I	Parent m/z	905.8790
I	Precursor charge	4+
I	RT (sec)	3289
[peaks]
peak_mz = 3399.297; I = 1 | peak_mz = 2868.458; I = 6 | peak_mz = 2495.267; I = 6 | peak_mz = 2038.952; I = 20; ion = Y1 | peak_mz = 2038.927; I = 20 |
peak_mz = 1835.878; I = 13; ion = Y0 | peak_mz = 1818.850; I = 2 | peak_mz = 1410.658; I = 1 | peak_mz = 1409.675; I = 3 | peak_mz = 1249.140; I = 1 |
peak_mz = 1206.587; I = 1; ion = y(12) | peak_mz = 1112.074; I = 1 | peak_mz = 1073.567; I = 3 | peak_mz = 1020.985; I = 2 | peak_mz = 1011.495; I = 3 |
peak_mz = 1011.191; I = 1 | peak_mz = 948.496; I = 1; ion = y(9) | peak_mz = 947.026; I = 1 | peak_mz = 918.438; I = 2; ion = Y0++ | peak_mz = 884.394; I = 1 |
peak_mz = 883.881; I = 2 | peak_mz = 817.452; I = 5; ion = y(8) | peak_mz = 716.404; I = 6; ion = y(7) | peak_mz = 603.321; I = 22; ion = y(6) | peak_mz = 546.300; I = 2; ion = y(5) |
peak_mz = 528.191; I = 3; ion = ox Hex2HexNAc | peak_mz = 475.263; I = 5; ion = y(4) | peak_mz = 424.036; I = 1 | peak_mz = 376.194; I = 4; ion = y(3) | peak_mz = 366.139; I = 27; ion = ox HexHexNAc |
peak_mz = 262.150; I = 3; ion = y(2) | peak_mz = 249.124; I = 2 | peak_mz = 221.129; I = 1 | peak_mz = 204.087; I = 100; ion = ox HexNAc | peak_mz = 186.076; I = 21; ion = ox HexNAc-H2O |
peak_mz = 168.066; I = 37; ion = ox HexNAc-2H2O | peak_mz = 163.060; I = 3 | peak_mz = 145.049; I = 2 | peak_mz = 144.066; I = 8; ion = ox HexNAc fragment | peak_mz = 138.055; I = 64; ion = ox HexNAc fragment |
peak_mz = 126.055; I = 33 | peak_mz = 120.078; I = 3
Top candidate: WTNDLGSN[Glycan:HexNAc4Hex6]MTIGAVNSR
ID confidence: 0.90
PTMs: an N-glycan of composition HexNAc4Hex6 on N8
Monoisotopic mass: 3619.4976 Da
Precursor mass error: -3.0 ppm
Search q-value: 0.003
Measured neutral mass: 3619.487 Da
Order taken from the database: W1-L5, G6-N8, S16-R17

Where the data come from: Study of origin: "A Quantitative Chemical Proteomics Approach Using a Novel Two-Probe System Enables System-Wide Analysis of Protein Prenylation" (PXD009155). The study covers Homo sapiens and Mus musculus. Digest: trypsin. These spectra were measured on Q Exactive.